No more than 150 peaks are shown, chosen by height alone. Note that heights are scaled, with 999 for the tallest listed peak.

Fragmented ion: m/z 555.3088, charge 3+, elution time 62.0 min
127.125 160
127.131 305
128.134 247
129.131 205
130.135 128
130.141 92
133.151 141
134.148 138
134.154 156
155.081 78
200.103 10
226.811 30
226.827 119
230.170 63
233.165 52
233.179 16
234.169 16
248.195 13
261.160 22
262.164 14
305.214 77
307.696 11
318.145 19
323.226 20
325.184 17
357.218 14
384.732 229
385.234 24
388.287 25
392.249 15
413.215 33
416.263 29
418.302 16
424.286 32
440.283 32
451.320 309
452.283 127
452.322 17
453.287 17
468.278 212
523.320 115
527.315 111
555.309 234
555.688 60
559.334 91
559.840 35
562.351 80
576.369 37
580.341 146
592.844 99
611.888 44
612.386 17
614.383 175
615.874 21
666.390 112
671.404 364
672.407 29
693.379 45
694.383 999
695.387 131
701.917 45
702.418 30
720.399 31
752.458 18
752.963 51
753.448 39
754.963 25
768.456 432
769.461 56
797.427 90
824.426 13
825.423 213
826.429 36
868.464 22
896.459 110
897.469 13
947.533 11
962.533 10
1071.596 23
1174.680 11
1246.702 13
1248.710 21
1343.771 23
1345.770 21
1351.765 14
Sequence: [+304.2071]-FAGNMAPGYK[+304.2071] (99%)
Formula: C64[13C]14H120N14[15N]4O19S; Calculated monoisotopic mass: 1662.9049 Da; Share of listed intensity explained: 76%; Cleavages seen: 9 of 9; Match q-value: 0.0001; Neutral mass: 1662.905 Da; Order not shown by the fragments: none
Ions assigned: 127.13 -> reporter | 127.13 -> reporter | 128.13 -> reporter | 129.13 -> reporter | 130.14 -> reporter | 130.14 -> reporter | 133.15 -> reporter | 134.15 -> reporter | 134.15 -> reporter | 155.08 -> int PG | 305.21 -> cleaved tag | 307.70 -> y2(2+) | 318.15 -> int PGY | 384.73 -> y4(2+) | 385.23 -> y4(2+) M+1 | 424.29 -> a1 | 451.32 -> y1 | 452.28 -> b1 | 452.32 -> y1 M+1 | 453.29 -> b1 M+1 | 523.32 -> b2 | 555.31 -> parent(3+) | 580.34 -> b3 | 614.38 -> y2 | 666.39 -> a4 | 671.40 -> y3 | 672.41 -> y3 M+1 | 694.38 -> b4 | 695.39 -> b4 M+1 | 768.46 -> y4 | 769.46 -> y4 M+1 | 797.43 -> a5 | 825.42 -> b5 | 826.43 -> b5 M+1 | 868.46 -> a6 | 896.46 -> b6 | 897.47 -> b6 M+1

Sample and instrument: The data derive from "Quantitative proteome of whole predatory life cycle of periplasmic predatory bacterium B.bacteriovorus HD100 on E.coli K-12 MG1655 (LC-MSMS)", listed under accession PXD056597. The biological material was derived from Bdellovibrio bacteriovorus HD100. Conditions of this sample: strain: HD100 and K-12 MG1655; material: cell pellet; genotype: wild type; medium: Ca/HEPES buffer. Enzyme: trypsin. MS instrument: Orbitrap Fusion Lumos.